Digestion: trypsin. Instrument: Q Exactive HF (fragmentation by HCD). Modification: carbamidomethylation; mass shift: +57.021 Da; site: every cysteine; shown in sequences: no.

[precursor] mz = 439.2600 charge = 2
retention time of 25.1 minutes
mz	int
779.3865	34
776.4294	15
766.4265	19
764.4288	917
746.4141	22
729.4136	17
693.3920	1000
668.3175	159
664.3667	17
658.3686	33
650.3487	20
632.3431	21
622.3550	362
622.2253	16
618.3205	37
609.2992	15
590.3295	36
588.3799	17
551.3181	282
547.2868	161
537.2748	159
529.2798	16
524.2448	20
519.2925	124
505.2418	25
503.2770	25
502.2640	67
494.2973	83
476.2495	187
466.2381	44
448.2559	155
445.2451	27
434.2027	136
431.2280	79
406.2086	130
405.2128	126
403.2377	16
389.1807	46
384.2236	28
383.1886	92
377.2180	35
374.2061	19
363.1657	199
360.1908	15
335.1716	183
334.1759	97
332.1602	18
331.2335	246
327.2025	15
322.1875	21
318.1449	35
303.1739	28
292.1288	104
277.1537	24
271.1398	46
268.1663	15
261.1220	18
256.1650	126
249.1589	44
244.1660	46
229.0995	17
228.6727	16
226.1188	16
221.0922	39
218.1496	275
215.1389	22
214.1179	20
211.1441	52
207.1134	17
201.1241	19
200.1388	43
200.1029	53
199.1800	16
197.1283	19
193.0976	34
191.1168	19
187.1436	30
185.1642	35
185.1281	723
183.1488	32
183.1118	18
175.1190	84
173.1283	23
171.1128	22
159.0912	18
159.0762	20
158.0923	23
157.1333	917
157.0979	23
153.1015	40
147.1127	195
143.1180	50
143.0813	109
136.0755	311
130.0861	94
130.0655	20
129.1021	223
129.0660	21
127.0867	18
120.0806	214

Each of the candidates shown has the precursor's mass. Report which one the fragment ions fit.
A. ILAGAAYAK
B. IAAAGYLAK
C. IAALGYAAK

B, which is IAAAGYLAK. Count the b and y ions that match: 3 for A, 13 for B and 7 for C.

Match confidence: near certain, 99%
Labelled peaks: 129.07 = internal AG; 129.10 = y1-H2O+; 130.09 = y1-NH3+; 136.08 = immonium Y; 143.08 = internal AA; 147.11 = y1+; 157.13 = a2+; 185.13 = b2+; 193.10 = internal GY-CO; 200.10 = internal AAG; 200.14 = y2-H2O+; 201.12 = y2-NH3+; 214.12 = internal AAA; 218.15 = y2+; 221.09 = internal GY; 249.16 = internal YL-CO; 256.17 = b3+; 271.14 = internal AAAG; 277.15 = internal YL; 292.13 = internal AGY; 327.20 = b4+; 331.23 = y3+; 334.18 = internal GYL; 363.17 = internal AAGY; 374.21 = y8-NH3++; 384.22 = b5+; 405.21 = internal AGYL; 494.30 = y4+; 519.29 = a6+; 529.28 = b6-H2O+; 547.29 = b6+; 551.32 = y5+; 622.36 = y6+; 693.39 = y7+; 764.43 = y8+